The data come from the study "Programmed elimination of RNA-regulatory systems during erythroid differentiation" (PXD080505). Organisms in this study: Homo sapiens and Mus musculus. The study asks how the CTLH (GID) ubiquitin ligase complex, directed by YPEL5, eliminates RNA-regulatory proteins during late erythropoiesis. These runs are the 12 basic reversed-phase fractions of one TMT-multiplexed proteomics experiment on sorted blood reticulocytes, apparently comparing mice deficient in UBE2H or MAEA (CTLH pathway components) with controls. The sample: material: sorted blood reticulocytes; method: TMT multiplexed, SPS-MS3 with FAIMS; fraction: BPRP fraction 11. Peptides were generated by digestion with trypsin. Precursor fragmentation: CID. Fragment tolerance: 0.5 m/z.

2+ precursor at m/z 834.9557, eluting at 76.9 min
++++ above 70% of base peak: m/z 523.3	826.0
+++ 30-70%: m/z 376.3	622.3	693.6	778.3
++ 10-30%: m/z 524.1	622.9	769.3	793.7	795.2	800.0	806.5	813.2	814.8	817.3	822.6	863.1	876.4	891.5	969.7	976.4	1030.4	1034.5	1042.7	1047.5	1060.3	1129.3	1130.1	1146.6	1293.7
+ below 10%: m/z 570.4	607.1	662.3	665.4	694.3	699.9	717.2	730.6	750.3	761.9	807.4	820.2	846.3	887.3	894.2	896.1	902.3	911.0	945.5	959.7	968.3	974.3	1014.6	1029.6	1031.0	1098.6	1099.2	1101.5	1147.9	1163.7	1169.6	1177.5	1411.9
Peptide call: QELEAEYLAVFK[TMT6plex] [99%]
Chemical formula: C75[13C]4H122N15[15N]O23
Calculated monoisotopic mass: 1667.8973 Da
Error: -0.3 ppm
Bonds covered: 9 of 11
Residues whose order the peaks leave open: Q1-E2, L3-E4
Peak labels: 376.3: y1; 523.3: y2; 622.3: y3; 693.6: y4; 806.5: y5; 969.7: y6; 1098.6: y7; 1169.6: y8; 1411.9: y10; 976.4: b8; 1047.5: b9; 1146.6: b10; 1293.7: b11; 846.3: b7-NH3; 1029.6: b9-H2O; 826.0: parent-H2O++; 524.1: y2 isotope; 807.4: y5 isotope